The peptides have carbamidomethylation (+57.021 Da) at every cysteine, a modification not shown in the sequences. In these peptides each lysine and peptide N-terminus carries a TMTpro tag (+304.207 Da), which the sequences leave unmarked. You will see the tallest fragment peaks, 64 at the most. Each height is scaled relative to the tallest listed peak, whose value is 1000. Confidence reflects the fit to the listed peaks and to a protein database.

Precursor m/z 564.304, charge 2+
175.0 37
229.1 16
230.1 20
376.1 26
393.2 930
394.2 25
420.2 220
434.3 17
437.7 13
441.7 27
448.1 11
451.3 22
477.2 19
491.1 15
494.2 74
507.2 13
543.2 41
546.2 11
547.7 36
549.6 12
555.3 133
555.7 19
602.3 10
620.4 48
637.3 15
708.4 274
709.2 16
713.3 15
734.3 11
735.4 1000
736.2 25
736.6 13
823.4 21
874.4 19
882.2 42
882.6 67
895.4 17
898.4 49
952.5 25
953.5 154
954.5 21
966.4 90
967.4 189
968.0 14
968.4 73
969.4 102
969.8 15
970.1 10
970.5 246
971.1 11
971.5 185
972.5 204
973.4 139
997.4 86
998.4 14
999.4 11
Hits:
1) DSIDFAR (99%)
Elemental formula: C43[13C]7H79N11[15N]2O16
Matched intensity: 59%
Backbone bonds with an ion: 5 of 6
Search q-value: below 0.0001
Protein match: Signal recognition particle protein (ffh, A0A291QGU9)
Taxon: Streptomyces formicae
Precursor neutral mass: 1126.593 Da
Stretches of unproven order: S2-I3
Identified fragments:
175.0 → y1
393.2 → y3
394.2 → y3 13C
420.2 → b1
555.3 → p-H2O++
620.4 → b3
708.4 → y6
735.4 → b4
736.2 → b4 13C
882.6 → b5
953.5 → b6
954.5 → b6 13C

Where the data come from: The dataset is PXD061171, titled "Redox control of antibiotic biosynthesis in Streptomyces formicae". Sample from Streptomyces formicae. Recorded for this sample: material: whole-cell biomass; medium: SFM agar; time: 5 days growth. Digestion was done with trypsin. Instrument: Orbitrap Eclipse (fragmentation by CID). Fragment tolerance: 0.5 m/z.